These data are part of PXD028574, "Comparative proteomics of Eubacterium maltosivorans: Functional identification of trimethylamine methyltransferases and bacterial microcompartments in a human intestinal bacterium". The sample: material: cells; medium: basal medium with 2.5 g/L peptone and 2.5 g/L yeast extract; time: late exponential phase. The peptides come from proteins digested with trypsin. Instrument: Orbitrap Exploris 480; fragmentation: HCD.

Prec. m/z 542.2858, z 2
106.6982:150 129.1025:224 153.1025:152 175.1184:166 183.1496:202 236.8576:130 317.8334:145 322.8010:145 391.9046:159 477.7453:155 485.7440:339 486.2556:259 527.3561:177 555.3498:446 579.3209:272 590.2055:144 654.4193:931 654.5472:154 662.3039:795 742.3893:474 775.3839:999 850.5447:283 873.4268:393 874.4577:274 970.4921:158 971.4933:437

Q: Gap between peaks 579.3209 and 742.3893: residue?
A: The residue mass of tyrosine (Y) is 163.0633, which matches the gap of 163.0684.

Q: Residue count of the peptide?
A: The peptide has 9 residues.

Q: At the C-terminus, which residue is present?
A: R (arginine).

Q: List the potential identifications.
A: LPMYYGLAR, very strong

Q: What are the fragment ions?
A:
mz,ion
175.1184,y_1
183.1496,a_2
485.7440,y_8++
579.3209,y_5
742.3893,y_6
873.4268,y_7
970.4921,y_8
Probable second peptide in the scan: KLEAIVPVINNQMR, charge 3, m/z 542.31; its peaks: b_5 555.3498, b_6 654.4193, y_5 662.3039, y_6 775.3839, y_7 874.4577